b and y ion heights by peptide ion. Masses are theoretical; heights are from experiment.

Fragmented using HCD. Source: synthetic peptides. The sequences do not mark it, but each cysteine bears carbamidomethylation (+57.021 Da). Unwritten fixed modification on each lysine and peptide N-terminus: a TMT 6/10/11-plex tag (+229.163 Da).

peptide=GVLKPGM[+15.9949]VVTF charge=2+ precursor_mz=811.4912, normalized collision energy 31
166.086 (3) "y1"
267.134 (11) "y2"
287.192 (8) "b1"
386.260 (19) "b2"
477.331 (1) "b5++"
499.344 (18) "b3"
505.842 (11) "b6++"
579.359 (40) "b7++"
628.894 (65) "b8++"
678.428 (100) "b9++"
728.952 (62) "b10++"
766.380 (15) "y7"
856.602 (57) "b4"
1010.676 (3) "b6"
1123.638 (5) "y8"
1157.712 (3) "b7"
1236.722 (5) "y9"
1256.780 (2) "b8"

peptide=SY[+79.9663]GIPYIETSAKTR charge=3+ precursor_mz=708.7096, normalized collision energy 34
175.119 (29) "y1"
276.167 (9) "y2"
317.202 (13) "b1"
352.734 (7) "y4++"
396.250 (13) "y5++"
446.774 (93) "y6++"
511.296 (20) "y7++"
560.232 (3) "b2"
567.838 (27) "y8++"
617.253 (15) "b3"
649.369 (3) "y9++"
697.896 (87) "y10++"
704.462 (5) "y4"
730.337 (100) "b4"
754.438 (4) "y11++"
791.494 (8) "y5"
892.541 (11) "y6"
924.981 (3) "b12++"
975.505 (12) "b13++"
990.453 (22) "b6"
1021.584 (15) "y7"
1103.538 (5) "b7"
1134.668 (5) "y8"
1232.580 (5) "b8"
1394.784 (5) "y10"

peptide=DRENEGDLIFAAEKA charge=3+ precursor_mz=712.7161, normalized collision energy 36
345.197 (2) "b1"
437.217 (4) "b5++"
447.313 (16) "y2"
465.728 (1) "b6++"
523.241 (100) "b7++"
576.355 (15) "y3"
579.783 (39) "b8++"
636.325 (33) "b9++"
647.393 (27) "y4"
709.859 (16) "b10++"
718.430 (26) "y5"
745.378 (11) "b11++"
780.896 (3) "b12++"
845.418 (2) "b13++"
865.498 (25) "y6"
873.426 (1) "b5"
978.582 (4) "y7"
1045.475 (13) "b7"
1091.666 (4) "y8"
1158.559 (9) "b8"
1271.643 (5) "b9"

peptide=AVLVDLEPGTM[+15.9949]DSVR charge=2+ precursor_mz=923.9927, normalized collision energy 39
175.119 (38) "y1"
274.187 (8) "y2"
301.207 (100) "b1"
361.219 (88) "y3"
400.276 (100) "b2"
476.246 (12) "y4"
513.360 (77) "b3"
612.428 (32) "b4"
618.282 (2) "y11++"
727.455 (86) "b5"
781.351 (1) "y7"
840.539 (26) "b6"
878.404 (7) "y8"
969.582 (41) "b7"
1120.530 (3) "y10"
1235.557 (1) "y11"

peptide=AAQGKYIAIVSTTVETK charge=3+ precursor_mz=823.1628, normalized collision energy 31
301.207 (8) "b1"
372.244 (6) "b2"
376.276 (21) "y1"
457.795 (9) "b5++"
477.323 (32) "y2"
500.303 (5) "b3"
539.326 (22) "b6++"
595.869 (49) "b7++"
606.366 (39) "y3"
631.387 (88) "b8++"
687.929 (100) "b9++"
705.434 (27) "y4"
737.463 (81) "b10++"
780.979 (34) "b11++"
806.482 (25) "y5"
831.503 (9) "b12++"
882.027 (12) "b13++"
907.530 (15) "y6"
914.582 (1) "b5"
931.561 (6) "b14++"
984.593 (2) "y14++"
994.562 (34) "y7"
996.083 (11) "b15++"
1046.606 (4) "b16++"
1048.622 (2) "y15++"
1077.646 (2) "b6"
1084.141 (5) "y16++"
1093.630 (18) "y8"
1190.730 (1) "b7"
1206.714 (6) "y9"
1261.767 (1) "b8"
1277.751 (7) "y10"
1374.851 (1) "b9"
1390.835 (1) "y11"

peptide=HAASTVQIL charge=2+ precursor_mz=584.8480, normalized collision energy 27
132.102 (3) "y1"
245.186 (12) "y2"
349.195 (8) "b5++"
373.245 (3) "y3"
398.729 (11) "b6++"
438.266 (1) "b2"
462.759 (100) "b7++"
509.303 (2) "b3"
519.301 (21) "b8++"
596.335 (3) "b4"
697.383 (8) "b5"
796.451 (18) "b6"
924.510 (25) "b7"
1037.594 (1) "b8"

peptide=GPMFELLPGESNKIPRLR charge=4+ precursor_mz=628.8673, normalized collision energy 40
175.119 (23) "y1"
271.182 (3) "y4++"
287.192 (19) "b1"
288.203 (7) "y2"
384.244 (4) "b2"
404.929 (7) "y8+++"
466.951 (1) "y10+++"
499.302 (73) "y11+++"
506.353 (2) "y6++"
515.285 (70) "b3"
536.996 (5) "y12+++"
541.357 (9) "y4"
563.375 (2) "y7++"
606.891 (11) "y8++"
654.441 (2) "y5"
662.353 (50) "b4"
671.412 (11) "y9++"
699.923 (10) "y10++"
710.408 (1) "y16+++"
748.449 (84) "y11++"
791.396 (100) "b5"
804.991 (5) "y12++"
861.533 (2) "y13++"
904.480 (26) "b6"
926.054 (1) "y14++"
1017.564 (2) "b7"

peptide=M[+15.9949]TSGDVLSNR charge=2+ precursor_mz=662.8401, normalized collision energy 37
175.119 (37) "y1"
289.162 (6) "y2"
376.194 (7) "y3"
377.206 (9) "b1"
478.253 (3) "b2"
489.278 (8) "y4"
565.285 (2) "b3"
588.346 (100) "y5"
703.373 (3) "y6"
737.334 (26) "b5"
760.395 (13) "y7"
836.402 (14) "b6"
847.427 (70) "y8"
948.474 (34) "y9"
949.486 (16) "b7"
1036.518 (2) "b8"
1150.561 (3) "b9"

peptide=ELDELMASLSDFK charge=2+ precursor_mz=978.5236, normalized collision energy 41
359.213 (64) "b1"
376.276 (33) "y1"
472.297 (19) "b2"
523.344 (76) "y2"
587.324 (100) "b3"
638.371 (11) "y3"
716.366 (84) "b4"
725.403 (18) "y4"
829.450 (55) "b5"
838.487 (8) "y5"
925.519 (13) "y6"
960.491 (29) "b6"
996.556 (11) "y7"
1031.528 (16) "b7"
1118.560 (9) "b8"
1127.597 (7) "y8"
1240.681 (3) "y9"
1369.724 (3) "y10"
1433.703 (4) "b11"
1484.750 (1) "y11"

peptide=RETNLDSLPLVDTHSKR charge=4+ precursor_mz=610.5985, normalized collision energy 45
175.119 (35) "y1"
193.639 (6) "b1++"
258.161 (5) "b2++"
266.692 (2) "y2++"
308.684 (2) "b3++"
310.208 (7) "y3++"
365.706 (17) "b4++"
378.738 (7) "y4++"
386.271 (9) "b1"
422.248 (8) "b5++"
429.261 (47) "y5++"
479.761 (100) "b6++"
486.775 (6) "y6++"
523.277 (29) "b7++"
532.377 (2) "y2"
536.309 (9) "y7++"
579.819 (12) "b8++"
592.851 (9) "y8++"
616.362 (4) "b3"
619.409 (4) "y3"
628.346 (4) "b9++"
641.377 (18) "y9++"
684.888 (2) "b10++"
685.374 (9) "y16+++"
730.405 (11) "b4"
741.435 (1) "y11++"
756.468 (2) "y4"
857.515 (6) "y5"
958.516 (24) "b6"
972.542 (3) "y6"
1027.558 (5) "y16++"
1045.548 (6) "b7"
1071.611 (3) "y7"
1158.632 (2) "b8"

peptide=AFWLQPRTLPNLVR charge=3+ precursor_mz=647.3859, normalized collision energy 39
175.119 (100) "y1"
274.187 (6) "y2"
299.687 (4) "y5++"
301.207 (23) "b1"
387.271 (4) "y3"
448.276 (31) "b2"
501.314 (3) "y4"
533.330 (12) "y9++"
564.829 (7) "b7++"
597.359 (3) "y10++"
598.367 (28) "y5"
615.353 (7) "b8++"
634.355 (50) "b3"
653.901 (3) "y11++"
671.895 (22) "b9++"
711.451 (8) "y6"
720.422 (3) "b10++"
746.941 (6) "y12++"
747.439 (29) "b4"
777.443 (53) "b11++"
812.499 (13) "y7"
820.475 (27) "y13++"
833.985 (17) "b12++"
875.498 (13) "b5"
883.519 (10) "b13++"

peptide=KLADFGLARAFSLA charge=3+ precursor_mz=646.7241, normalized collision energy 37
203.139 (7) "y2"
290.171 (1) "y3"
294.218 (17) "b1++"
350.760 (15) "b2++"
386.278 (14) "b3++"
443.792 (100) "b4++"
517.326 (7) "b5++"
545.837 (19) "b6++"
587.428 (2) "b1"
602.379 (27) "b7++"
637.897 (11) "b8++"
664.378 (4) "y6"
715.948 (2) "b9++"
735.415 (6) "y7"
825.001 (1) "b11++"
848.499 (3) "y8"
868.517 (6) "b12++"
886.576 (4) "b4"
905.520 (12) "y9"
925.059 (1) "b13++"
1052.589 (30) "y10"
1090.666 (1) "b6"
1167.616 (8) "y11"
1238.653 (6) "y12"
1351.737 (5) "y13"

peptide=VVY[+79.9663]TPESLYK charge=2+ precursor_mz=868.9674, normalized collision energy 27
329.239 (100) "b1"
376.276 (49) "y1"
428.307 (40) "b2"
539.339 (30) "y2"
652.423 (8) "y3"
671.337 (19) "b3"
739.455 (23) "y4"
772.384 (24) "b4"
965.551 (20) "y6"
998.480 (9) "b6"
1066.598 (6) "y7"
1085.512 (1) "b7"
1198.596 (1) "b8"
1309.628 (4) "y8"
1361.659 (1) "b9"
1408.696 (2) "y9"